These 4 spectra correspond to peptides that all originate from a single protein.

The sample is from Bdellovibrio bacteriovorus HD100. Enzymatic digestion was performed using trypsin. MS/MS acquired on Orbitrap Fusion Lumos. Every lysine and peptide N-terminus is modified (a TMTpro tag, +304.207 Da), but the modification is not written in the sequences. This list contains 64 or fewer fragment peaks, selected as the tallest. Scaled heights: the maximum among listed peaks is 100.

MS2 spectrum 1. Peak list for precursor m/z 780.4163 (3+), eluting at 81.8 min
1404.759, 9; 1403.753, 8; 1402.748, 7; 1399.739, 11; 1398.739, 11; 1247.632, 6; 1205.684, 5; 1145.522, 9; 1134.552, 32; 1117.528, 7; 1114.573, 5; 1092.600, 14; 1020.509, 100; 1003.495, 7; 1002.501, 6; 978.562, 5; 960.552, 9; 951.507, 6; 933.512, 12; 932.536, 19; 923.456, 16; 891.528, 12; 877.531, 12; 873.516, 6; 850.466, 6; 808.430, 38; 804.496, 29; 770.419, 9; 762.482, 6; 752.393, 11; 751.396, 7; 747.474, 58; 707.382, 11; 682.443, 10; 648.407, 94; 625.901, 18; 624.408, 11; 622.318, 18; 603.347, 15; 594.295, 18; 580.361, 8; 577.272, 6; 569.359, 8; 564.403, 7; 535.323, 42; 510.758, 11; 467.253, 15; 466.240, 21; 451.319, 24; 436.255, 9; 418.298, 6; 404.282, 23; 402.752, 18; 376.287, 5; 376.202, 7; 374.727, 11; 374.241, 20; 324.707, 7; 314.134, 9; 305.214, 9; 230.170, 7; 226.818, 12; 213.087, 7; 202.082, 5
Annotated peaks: [(466.240, "y_4"), (594.295, "y_5 +Q"), (707.382, "y_6 +L"), (808.430, "y_7 +T"), (923.456, "y_8 +D"), (1020.509, "y_9 +P"), (510.758, "y_9++"), (1134.552, "y_10 +N"), (1247.632, "y_11 +L"), (404.282, "b_1 +V"), (535.323, "b_2 +M"), (648.407, "b_3 +L"), (747.474, "b_4 +V"), (804.496, "b_5 +G"), (891.528, "b_6 +S"), (978.562, "b_7 +S"), (1092.600, "b_8 +N"), (1205.684, "b_9 +L"), (577.272, "y_5-NH3"), (1002.501, "y_9-H2O"), (1117.528, "y_10-NH3"), (873.516, "b_6-H2O"), (960.552, "b_7-H2O"), (376.287, "a_1"), (202.082, "internal-SN"), (213.087, "internal-PD"), (314.134, "internal-PDT"), (305.214, "tag ion")]
Potential peptides: {"VMLVGSSNLNPDTLQGSFR": 0.99}

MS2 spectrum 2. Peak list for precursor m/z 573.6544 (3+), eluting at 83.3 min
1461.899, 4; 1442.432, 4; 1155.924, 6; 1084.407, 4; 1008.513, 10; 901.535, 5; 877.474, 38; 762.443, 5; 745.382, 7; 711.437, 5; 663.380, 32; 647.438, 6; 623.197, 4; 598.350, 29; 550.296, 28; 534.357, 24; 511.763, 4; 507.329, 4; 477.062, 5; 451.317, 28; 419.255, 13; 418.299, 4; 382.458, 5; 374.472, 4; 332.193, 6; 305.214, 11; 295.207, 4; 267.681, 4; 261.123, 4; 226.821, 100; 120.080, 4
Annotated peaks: [(451.317, "y_1 +K"), (598.350, "y_2 +M(+15.99)"), (711.437, "y_3 +I"), (419.255, "b_1 +N"), (550.296, "b_2 +M"), (663.380, "b_3 +L"), (762.443, "b_4 +V"), (877.474, "b_5 +D"), (1008.513, "b_6 +M"), (534.357, "y_2-CH4SO"), (647.438, "y_3-CH4SO"), (305.214, "tag ion")]
Potential peptides: {"NMLVDMIM(+15.99)K": 0.99}

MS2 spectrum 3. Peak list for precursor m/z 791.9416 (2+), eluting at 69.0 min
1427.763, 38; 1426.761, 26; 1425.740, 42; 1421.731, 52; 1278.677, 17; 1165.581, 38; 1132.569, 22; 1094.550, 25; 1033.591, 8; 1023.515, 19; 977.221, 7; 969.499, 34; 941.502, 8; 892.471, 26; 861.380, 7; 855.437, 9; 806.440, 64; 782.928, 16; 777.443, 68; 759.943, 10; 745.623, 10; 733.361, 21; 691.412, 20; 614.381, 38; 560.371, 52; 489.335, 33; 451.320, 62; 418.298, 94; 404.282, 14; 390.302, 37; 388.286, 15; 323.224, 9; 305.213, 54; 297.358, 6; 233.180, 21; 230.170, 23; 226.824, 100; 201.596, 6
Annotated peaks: [(451.320, "y_1 +K"), (614.381, "y_2 +Y"), (777.443, "y_3 +Y"), (892.471, "y_4 +D"), (1023.515, "y_5 +M"), (1094.550, "y_6 +A"), (1165.581, "y_7 +A"), (418.298, "b_1 +I"), (489.335, "b_2 +A"), (560.371, "b_3 +A"), (691.412, "b_4 +M"), (806.440, "b_5 +D"), (969.499, "b_6 +Y"), (1132.569, "b_7 +Y"), (390.302, "a_1"), (941.502, "a_6"), (782.928, "parent-H2O++"), (305.213, "tag ion")]
Potential peptides: {"IAAMDYYK": 0.99}

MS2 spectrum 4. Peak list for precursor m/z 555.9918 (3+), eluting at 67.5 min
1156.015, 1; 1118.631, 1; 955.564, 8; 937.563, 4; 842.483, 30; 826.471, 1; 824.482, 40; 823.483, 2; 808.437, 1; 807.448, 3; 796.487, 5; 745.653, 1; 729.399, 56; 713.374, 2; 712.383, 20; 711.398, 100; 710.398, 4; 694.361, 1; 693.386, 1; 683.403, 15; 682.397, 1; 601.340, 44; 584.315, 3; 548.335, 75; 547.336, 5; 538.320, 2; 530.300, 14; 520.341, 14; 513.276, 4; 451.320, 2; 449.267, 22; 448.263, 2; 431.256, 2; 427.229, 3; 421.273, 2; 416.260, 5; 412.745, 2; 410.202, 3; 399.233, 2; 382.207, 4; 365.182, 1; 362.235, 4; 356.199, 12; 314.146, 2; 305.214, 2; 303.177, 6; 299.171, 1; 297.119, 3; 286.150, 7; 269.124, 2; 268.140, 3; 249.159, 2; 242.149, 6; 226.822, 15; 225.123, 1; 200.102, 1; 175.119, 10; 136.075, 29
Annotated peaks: [(175.119, "y_1 +R"), (303.177, "y_2 +Q"), (416.260, "y_3 +I"), (530.300, "y_4 +N"), (601.340, "y_5 +A"), (729.399, "y_6 +Q"), (842.483, "y_7 +L"), (955.564, "y_8 +L"), (1118.631, "y_9 +Y"), (362.235, "b_1 +G"), (449.267, "b_2 +S"), (548.335, "b_3 +V"), (711.398, "b_4 +Y"), (824.482, "b_5 +L"), (937.563, "b_6 +L"), (286.150, "y_2-NH3"), (399.233, "y_3-NH3"), (513.276, "y_4-NH3"), (584.315, "y_5-NH3"), (431.256, "b_2-H2O"), (693.386, "b_4-H2O"), (421.273, "a_2"), (520.341, "a_3"), (683.403, "a_4"), (796.487, "a_5"), (200.102, "internal-QA"), (242.149, "internal-LQ"), (299.171, "internal-ANI"), (314.146, "internal-QAN"), (427.229, "internal-LQAN"), (136.075, "immonium Y"), (305.214, "tag ion")]
Potential peptides: {"GSVYLLQANIQR": 0.99}

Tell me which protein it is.
PLD phosphodiesterase domain-containing protein (Bd3603, Q6MHE6).

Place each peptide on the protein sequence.
IAAMDYYK (30-37), GSVYLLQANIQR (319-330), NMLVDMIMK (487-495), VMLVGSSNLNPDTLQGSFR (594-612).

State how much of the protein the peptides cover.
A total of 48 of 684 residues (7%).